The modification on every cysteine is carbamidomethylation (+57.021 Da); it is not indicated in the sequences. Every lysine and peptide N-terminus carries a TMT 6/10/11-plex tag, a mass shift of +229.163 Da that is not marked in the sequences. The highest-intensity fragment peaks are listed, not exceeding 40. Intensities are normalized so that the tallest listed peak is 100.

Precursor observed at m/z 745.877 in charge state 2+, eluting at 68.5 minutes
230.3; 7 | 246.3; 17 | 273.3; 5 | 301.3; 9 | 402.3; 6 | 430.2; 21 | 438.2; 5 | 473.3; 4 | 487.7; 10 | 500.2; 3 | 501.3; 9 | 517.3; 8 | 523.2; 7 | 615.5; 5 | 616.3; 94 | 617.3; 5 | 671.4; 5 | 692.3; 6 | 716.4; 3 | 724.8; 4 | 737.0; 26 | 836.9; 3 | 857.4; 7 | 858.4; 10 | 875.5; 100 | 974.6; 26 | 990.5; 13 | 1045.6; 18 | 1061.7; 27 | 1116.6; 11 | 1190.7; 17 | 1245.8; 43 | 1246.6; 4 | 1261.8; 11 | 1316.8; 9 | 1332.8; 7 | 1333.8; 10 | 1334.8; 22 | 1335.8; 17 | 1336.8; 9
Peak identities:
875.5	y8
616.3	y6 or b4
1245.8	b10
1061.7	y10
974.6	b7
737.0	p-H2O++
430.2	b2
1045.6	b8
246.3	y2
1190.7	y11
990.5	y9
1116.6	b9
858.4	b6-NH3
1316.8	b11
301.3	b1
501.3	b3
517.3	y5
402.3	a2
438.2	y8++
273.3	a1
473.3	a3
1246.6	b10 iso1
500.2	y5-NH3
716.4	a5
Suggested sequence: AEADQMVAAEAR, probability 0.99
Mods: only the fixed ones
Elemental formula: C58[13C]4H104N17[15N]O22S
Share of listed intensity explained: 78%
Bonds covered: 9 of 11
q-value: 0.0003
Observed mass: 1489.739 Da

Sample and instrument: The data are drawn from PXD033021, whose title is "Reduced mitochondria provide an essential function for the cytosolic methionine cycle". Species: Paratrimastix pyriformis. Experimental condition: material: cells; tmt channels: differential centrifugation subcellular fractions (LOPIT). For digestion, trypsin was used. Setup: Orbitrap Fusion, CID. Fragment m/z values are accurate only to about 0.5.